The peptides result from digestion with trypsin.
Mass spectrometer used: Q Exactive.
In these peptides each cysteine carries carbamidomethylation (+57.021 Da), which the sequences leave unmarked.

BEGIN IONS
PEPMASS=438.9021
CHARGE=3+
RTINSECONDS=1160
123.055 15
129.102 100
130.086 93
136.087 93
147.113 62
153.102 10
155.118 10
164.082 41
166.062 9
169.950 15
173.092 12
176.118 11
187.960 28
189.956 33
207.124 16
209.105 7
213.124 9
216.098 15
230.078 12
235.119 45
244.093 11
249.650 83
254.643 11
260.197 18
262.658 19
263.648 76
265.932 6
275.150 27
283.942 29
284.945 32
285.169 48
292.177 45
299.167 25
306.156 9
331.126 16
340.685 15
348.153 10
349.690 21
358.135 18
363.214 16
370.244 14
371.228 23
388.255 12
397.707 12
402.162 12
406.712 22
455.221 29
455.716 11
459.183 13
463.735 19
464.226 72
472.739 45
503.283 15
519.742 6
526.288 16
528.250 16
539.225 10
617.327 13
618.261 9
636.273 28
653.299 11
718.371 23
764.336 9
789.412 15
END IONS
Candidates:
- [Delta:H(2)C(2)]-HKPHATNDQLK [likely, 80%]
Marked peaks:
* 147.113 = y1
* 260.197 = y2
* 388.255 = y3
* 503.283 = y4
* 617.327 = y5
* 718.371 = y6
* 789.412 = y7
* 463.735 = y8++
* 164.082 = b1
* 292.177 = b2
* 526.288 = b4
* 263.648 = b4++
* 299.167 = b5++
* 349.690 = b6++
* 406.712 = b7++
* 464.226 = b8++
* 528.250 = b9++
* 129.102 = y1-H2O
* 130.086 = y1-NH3
* 370.244 = y3-H2O
* 371.228 = y3-NH3
* 275.150 = b2-NH3
* 254.643 = b4-H2O++
* 340.685 = b6-H2O++
* 397.707 = b7-H2O++
* 455.221 = b8-H2O++
* 455.716 = b8-NH3++
* 519.742 = b9-NH3++
* 136.087 = a1
* 173.092 = internal-AT
* 207.124 = internal-PH-CO
* 209.105 = internal-HA
* 216.098 = internal-TN
* 230.078 = internal-ND
* 235.119 = internal-PH
* 244.093 = internal-DQ
* 306.156 = internal-PHA
* 331.126 = internal-TND
* 358.135 = internal-NDQ
* 363.214 = internal-KPH
* 402.162 = internal-ATND
* 459.183 = internal-TNDQ
* 636.273 = internal-PHATND